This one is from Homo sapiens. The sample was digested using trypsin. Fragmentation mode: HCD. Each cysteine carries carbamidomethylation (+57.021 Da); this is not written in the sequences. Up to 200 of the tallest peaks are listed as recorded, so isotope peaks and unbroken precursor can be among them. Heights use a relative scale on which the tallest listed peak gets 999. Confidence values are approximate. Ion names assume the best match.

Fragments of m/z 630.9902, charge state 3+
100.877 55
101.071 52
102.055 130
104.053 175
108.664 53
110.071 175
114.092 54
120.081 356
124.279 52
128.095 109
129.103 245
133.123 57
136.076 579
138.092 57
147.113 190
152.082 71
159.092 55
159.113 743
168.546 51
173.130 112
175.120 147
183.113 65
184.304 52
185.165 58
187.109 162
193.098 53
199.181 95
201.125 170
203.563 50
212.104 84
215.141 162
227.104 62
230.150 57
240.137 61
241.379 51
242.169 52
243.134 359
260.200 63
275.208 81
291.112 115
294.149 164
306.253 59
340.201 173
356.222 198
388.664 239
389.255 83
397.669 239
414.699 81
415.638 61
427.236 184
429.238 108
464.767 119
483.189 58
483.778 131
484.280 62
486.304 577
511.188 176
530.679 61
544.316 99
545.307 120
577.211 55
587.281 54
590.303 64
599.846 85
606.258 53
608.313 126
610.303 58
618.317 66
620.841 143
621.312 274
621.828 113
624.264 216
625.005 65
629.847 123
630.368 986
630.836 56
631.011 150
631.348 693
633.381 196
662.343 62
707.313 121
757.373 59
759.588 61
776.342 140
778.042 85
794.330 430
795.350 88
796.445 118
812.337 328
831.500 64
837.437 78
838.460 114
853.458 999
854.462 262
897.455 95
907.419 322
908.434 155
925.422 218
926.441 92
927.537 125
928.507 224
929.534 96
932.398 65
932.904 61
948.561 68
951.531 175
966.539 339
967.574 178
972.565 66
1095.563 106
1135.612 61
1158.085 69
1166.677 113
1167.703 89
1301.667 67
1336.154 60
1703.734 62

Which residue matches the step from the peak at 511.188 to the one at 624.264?
The spacing of 113.076 matches leucine or isoleucine (L/I), whose residue mass is 113.084.

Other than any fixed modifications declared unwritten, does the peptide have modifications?
Yes. Modification(s): acetylation on the N-terminus.

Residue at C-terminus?
Lysine (K)

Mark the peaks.
853.458 = y7 | 136.076 = Y immonium | 486.304 = y4 | 794.330 = b7-H2O | 243.134 = int(EL) | 120.081 = F immonium | 966.539 = y8 | 812.337 = b7 | 907.419 = b8-H2O | 854.462 = y7+i | 129.103 = y1-H2O | 397.669 = b7-H2O²⁺ | 925.422 = b8 | 624.264 = b5 | 633.381 = y5 | 147.113 = y1 | 427.236 = y7²⁺ | 511.188 = b4 | 110.071 = H immonium | 340.201 = int(PNK) | 201.125 = int(SL) | 215.141 = int(LT) | 483.778 = y8²⁺ | 102.055 = E immonium | 707.313 = b6-H2O | 796.445 = y6 | 1166.677 = y10 | 173.130 = int(SL-CO) | 212.104 = int(PN) | 389.255 = y3 | 275.208 = y2 | 152.082 = a1 | 183.113 = int(SL-H2O) | 484.280 = y8²⁺+i | 483.189 = a4 | 606.258 = b5-H2O

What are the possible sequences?
[Acetyl]-HSDELTSLLGYFPNKK - high

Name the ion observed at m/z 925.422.
The m/z 925.422 peak is b8, meaning the first 8 residues (HSDELTSL), charge 1+.

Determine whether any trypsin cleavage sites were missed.
The sequence shows 1: after K15.

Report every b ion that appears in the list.
b4, b5, b7 and b8.